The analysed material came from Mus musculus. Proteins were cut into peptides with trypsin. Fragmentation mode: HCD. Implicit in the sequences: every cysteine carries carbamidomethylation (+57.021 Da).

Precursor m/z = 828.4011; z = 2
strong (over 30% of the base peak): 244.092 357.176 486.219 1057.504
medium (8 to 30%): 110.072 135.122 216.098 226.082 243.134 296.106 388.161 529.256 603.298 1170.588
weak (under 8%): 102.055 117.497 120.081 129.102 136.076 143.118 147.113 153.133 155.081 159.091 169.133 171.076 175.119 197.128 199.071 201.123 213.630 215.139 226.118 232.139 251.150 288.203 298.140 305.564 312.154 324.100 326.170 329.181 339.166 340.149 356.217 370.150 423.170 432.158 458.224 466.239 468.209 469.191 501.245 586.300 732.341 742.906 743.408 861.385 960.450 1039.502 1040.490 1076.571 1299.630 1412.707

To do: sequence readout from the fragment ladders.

In neutral form, the 2+ precursor at m/z 828.4011 has a mass of 1654.788 Da.

y ladder from the C-terminus, baseline water + proton = 19.018:
y1 175.119: +156.101 = R
y2 232.139: +57.020 = G
y4 466.239: +234.100 = a mass that would fit A + Y, or F + S, or H + P
y5 603.298: +137.059 = H
y6 732.341: +129.043 = E
y7 861.385: +129.044 = E
y8 960.450: +99.065 = V
y9 1057.504: +97.054 = P
y10 1170.588: +113.084 = L/I
y11 1299.630: +129.042 = E
y12 1412.707: +113.077 = L/I
From the last y ion to the intact peptide (MH+): 243.09 = a mass that would fit D + Q, or E + N, or G + W

b series | from N-terminus | start H+ (1.007):
b2 244.092: +243.085 = a mass that would fit D + Q, or E + N, or G + W
b3 357.176: +113.084 = L/I
b4 486.219: +129.043 = E

These steps get as far as [243.085 Da]LELPVEEH[234.100 Da]GR, leaving the gaps open. Each L may be isoleucine.

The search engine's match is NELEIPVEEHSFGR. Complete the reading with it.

NE accounts for the 243.085 gap (calc. 243.086).
SF accounts for the 234.100 gap (calc. 234.100).
Peptide mass: 1654.795 Da (calculated).

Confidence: 99%
Ions assigned:
mz,ion
175.119,y1
232.139,y2
466.239,y4
603.298,y5
732.341,y6
861.385,y7
960.450,y8
1057.504,y9
529.256,y9(2+)
1170.588,y10
1299.630,y11
1412.707,y12
244.092,b2
357.176,b3
486.219,b4
1039.502,y9-H2O
226.082,b2-H2O
339.166,b3-H2O
340.149,b3-NH3
468.209,b4-H2O
469.191,b4-NH3
216.098,a2
329.181,a3
458.224,a4
169.133,int(PV-CO)
197.128,int(PV)
215.139,int(EL-CO)
243.134,int(EL)
326.170,int(PVE)
356.217,int(LEI)
102.055,imm(E)
110.072,imm(H)
120.081,imm(F)